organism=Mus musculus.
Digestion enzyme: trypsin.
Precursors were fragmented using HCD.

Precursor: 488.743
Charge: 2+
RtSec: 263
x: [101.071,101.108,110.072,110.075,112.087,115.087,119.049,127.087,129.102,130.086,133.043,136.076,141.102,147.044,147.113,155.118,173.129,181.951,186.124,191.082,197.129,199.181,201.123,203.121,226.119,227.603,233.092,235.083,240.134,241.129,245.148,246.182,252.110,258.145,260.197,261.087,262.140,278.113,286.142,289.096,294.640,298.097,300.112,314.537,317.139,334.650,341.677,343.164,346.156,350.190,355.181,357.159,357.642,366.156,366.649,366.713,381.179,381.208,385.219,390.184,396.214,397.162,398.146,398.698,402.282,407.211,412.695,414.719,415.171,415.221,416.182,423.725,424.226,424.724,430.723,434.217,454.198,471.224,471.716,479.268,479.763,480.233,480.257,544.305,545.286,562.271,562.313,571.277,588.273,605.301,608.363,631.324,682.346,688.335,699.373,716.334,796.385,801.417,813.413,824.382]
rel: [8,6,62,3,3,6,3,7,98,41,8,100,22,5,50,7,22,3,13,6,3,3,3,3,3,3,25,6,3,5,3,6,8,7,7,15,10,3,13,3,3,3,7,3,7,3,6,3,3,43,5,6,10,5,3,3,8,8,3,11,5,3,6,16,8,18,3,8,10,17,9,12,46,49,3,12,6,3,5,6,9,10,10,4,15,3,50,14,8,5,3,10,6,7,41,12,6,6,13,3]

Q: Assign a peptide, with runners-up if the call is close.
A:
  YNHC[+57.0215]RVK (99%)

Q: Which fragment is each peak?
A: Imm-Y (136.08), y1-H2O+ (129.10), Imm-H (110.07), y4+ (562.31), y1+ (147.11), y5++ (350.19), y1-NH3+ (130.09), y5+ (699.37), y6++ (407.21), y6-NH3++ (398.70), y4-NH3+ (545.29), b2-NH3+ (261.09), y6+ (813.41), precursor-NH3++ (480.23), b5-NH3++ (357.64), b3+ (415.17), y3+ (402.28), Imm-C(cam) (133.04), internal NH (252.11), internal C[+57.0215]R (317.14), y2+ (246.18), b3-NH3+ (398.15), y5-NH3++ (341.68), Imm-K (101.11), internal HC[+57.0215]R (454.20), y5-NH3+ (682.35), y6-NH3+ (796.39), b5++ (366.16), y4-H2O+ (544.31), internal HC[+57.0215] (298.10), b3-H2O+ (397.16), Imm-R-NH3 (112.09), b2+ (278.11)